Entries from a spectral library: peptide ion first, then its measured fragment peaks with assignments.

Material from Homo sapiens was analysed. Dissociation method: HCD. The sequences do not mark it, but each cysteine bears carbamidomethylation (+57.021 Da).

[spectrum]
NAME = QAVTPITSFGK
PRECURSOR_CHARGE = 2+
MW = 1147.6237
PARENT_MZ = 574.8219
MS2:
120.0811 11 (imm. F),
129.1031 13 (y1-18),
130.0869 4 (y1-17),
147.1134 4 (y1),
154.0981 26,
155.0825 15,
172.1085 8 (a2),
173.1292 3 (internal VT-28),
182.0934 54 (b2-18),
183.0770 8 (b2-17),
183.1502 16 (internal PI-28),
186.1249 3 (y2-18),
200.1038 13 (b2),
201.1243 15 (internal VT),
204.1352 19 (y2),
211.1454 4 (internal PI),
236.1405 4,
254.1508 16,
281.1621 18 (b3-18),
282.1458 17 (b3-17),
299.1730 16 (b3),
312.1924 11 (internal TPI),
338.1814 7,
351.2055 21 (y3),
364.1985 13,
365.1847 4,
375.2129 13 (y7^2),
382.2094 9 (b4-18),
383.1939 23 (b4-17),
438.2392 22 (y4),
539.2853 53 (y5),
565.8176 23 (parent-18^2),
652.3674 12 (y6),
675.3870 4,
749.4216 100 (y7),
762.4168 4,
806.4410 3,
850.4686 32 (y8),
949.5442 27 (y9),
1020.5942 3
Probability correct: 99%

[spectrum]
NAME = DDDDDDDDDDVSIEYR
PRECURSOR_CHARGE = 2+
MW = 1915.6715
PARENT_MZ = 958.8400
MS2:
175.1194 11 (y1),
185.0562 7,
203.0667 9 (a2),
231.0617 20 (b2),
321.1577 3 (y2-17),
328.0775 4 (b3-18),
338.1823 49 (y2),
346.0890 15 (b3),
443.1055 3 (b4-18),
449.2148 4 (y3-18),
461.1145 18 (b4),
467.2258 62 (y3),
558.1325 8 (b5-18),
576.1429 11 (b5),
580.3095 19 (y4),
581.3220 3,
655.1521 3,
667.3416 100 (y5),
673.1607 3 (b6-18),
691.1672 10 (b6),
766.4077 16 (y6),
788.1862 3 (b7-18),
806.2041 7 (b7),
881.4398 10 (y7),
903.2175 8 (b8-18),
921.2283 3 (b8),
996.4636 14 (y8),
1111.4767 14 (y9),
1112.4990 3,
1115.2721 3,
1133.2744 3 (b10-18),
1151.2911 7 (b10),
1226.5258 10 (y10),
1227.5131 6,
1232.3397 4 (b11-18),
1250.3521 4 (b11),
1341.5432 9 (y11),
1362.7765 2,
1457.5931 3,
1767.8398 3
Probability correct: 99%

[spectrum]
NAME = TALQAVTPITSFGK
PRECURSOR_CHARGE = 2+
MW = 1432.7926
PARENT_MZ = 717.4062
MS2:
120.0814 6 (imm. F),
129.1027 15 (y1-18),
131.1184 7,
136.0764 17,
145.0974 26 (a2),
157.1338 6 (internal AL-28),
173.0928 58 (b2),
183.1503 7,
185.1296 6 (internal AL),
204.1360 15 (y2),
225.1246 6,
241.1566 13,
242.1508 48 (internal LQ),
254.1510 6,
268.1668 7 (b3-18),
286.1775 18 (b3),
294.1835 5 (internal TPI-18),
303.2031 7,
312.1931 9 (internal TPI),
313.1884 18 (internal ALQ),
325.1880 5,
341.1829 5,
342.1785 13,
351.2044 20 (y3),
355.1635 8,
414.2359 7 (b4),
438.2374 21 (y4),
485.2711 8 (b5),
539.2847 39 (y5),
565.8213 15 (y11-18^2),
603.3154 6 (internal PITSFG),
699.3860 7,
749.4230 100 (y7),
787.4401 7,
832.4684 8 (y8-18),
850.4704 63 (y8),
949.5395 46 (y9),
1020.5792 68 (y10),
1131.6035 9 (y11-17),
1148.6409 8 (y11)
Probability correct: 99%

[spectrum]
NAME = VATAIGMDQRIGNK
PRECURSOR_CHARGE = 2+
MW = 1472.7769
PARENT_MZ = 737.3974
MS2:
110.0720 19,
129.1027 39 (y1-18),
130.0867 18 (y1-17),
136.0765 10,
143.1185 14 (a2),
147.1129 35 (y1),
171.1134 30 (b2),
173.0925 20 (internal AT),
185.1286 10 (internal AI),
185.1653 24,
213.1598 12,
215.1395 15,
226.1192 14,
230.1147 23,
254.1499 26 (b3-18),
261.1583 11 (y2),
272.1602 29 (b3),
325.1871 43 (b4-18),
343.1982 35 (b4),
357.2151 10 (internal ATAI),
428.2886 11,
509.7585 13 (y9^2),
566.3021 15 (y10^2),
579.2792 14,
588.3187 11,
650.3197 13,
652.3450 35 (y12^2),
688.3751 62,
715.4257 35 (y6),
719.3645 11,
720.3887 11,
728.3924 25 (parent-18^2),
728.8887 27 (parent-17^2),
830.4498 13 (y7),
961.4880 23 (y8),
1001.4865 15 (y9-17),
1018.5109 100 (y9),
1131.5968 28 (y10),
1202.6260 19 (y11),
1303.6786 10 (y12)
Probability correct: 99%